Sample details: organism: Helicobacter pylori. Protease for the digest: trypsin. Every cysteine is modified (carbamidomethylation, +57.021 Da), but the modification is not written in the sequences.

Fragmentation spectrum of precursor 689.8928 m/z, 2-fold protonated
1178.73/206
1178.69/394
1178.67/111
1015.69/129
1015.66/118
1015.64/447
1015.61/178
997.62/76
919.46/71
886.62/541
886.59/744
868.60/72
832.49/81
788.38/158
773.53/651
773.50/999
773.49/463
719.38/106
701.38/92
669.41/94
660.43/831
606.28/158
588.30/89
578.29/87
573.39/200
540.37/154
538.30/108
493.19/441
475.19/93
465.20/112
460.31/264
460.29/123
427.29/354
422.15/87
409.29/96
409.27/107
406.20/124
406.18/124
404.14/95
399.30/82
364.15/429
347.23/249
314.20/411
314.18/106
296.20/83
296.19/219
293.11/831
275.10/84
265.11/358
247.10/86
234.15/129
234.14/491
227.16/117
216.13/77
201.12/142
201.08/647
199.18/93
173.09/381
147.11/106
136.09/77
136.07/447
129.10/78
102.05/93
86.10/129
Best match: AEYEILSLLISK
Chance of being right: 0.99
Elemental formula: C64H107N13O20; Precursor error: -3.3 ppm; Cleavages seen: 9 of 11; Source protein: Transcriptional regulatory protein ArsR (arsR, O24973); Protein positions: 155-166
Marked peaks:
ion	m/z
imm. L/I	86.10
b2	201.08
y2-H2O	216.13
y2	234.15
y3	347.23
b3	364.15
int(YEI)	406.20
int(ILSL)	427.29
y4	460.31
b4-H2O	475.19
b4	493.19
y5	573.39
b5	606.28
y6	660.43
y7	773.50
b7-H2O	788.38
y8-H2O	868.60
y8	886.59
b8	919.46
y9-H2O	997.62
y9	1015.64
y10	1178.69